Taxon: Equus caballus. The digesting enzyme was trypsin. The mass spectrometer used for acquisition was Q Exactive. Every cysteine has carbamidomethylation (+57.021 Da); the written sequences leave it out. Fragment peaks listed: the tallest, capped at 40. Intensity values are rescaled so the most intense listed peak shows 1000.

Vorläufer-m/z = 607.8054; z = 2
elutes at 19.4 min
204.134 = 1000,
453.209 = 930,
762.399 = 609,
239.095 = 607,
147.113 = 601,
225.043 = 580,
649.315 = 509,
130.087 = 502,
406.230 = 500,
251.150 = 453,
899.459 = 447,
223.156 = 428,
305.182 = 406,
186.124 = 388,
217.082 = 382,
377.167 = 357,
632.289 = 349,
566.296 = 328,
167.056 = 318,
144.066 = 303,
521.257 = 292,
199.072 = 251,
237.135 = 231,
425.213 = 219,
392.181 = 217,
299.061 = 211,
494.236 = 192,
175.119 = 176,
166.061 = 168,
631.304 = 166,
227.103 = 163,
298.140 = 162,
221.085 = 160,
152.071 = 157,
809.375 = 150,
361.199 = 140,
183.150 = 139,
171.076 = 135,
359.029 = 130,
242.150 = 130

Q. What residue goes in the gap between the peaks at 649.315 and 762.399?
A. The difference is 113.084, which corresponds to leucine or isoleucine (L/I), residue mass 113.084.

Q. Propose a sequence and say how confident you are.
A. DTVHIQDTTGK
Certainty: 0.99

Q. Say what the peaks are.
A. 147.113: y1+, 204.134: y2+, 305.182: y3+, 406.230: y4+, 521.257: y5+, 649.315: y6+, 762.399: y7+, 899.459: y8+, 217.082: b2+, 453.209: b4+, 566.296: b5+, 809.375: b7+, 130.087: y1-NH3+, 186.124: y2-H2O+, 631.304: y6-H2O+, 632.289: y6-NH3+, 199.072: b2-H2O+, 298.140: b3-H2O+, 425.213: a4+, 223.156: internal HI-CO, 237.135: internal VH, 242.150: internal IQ, 251.150: internal HI, 494.236: internal HIQD

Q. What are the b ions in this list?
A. b2, b4, b5 and b7.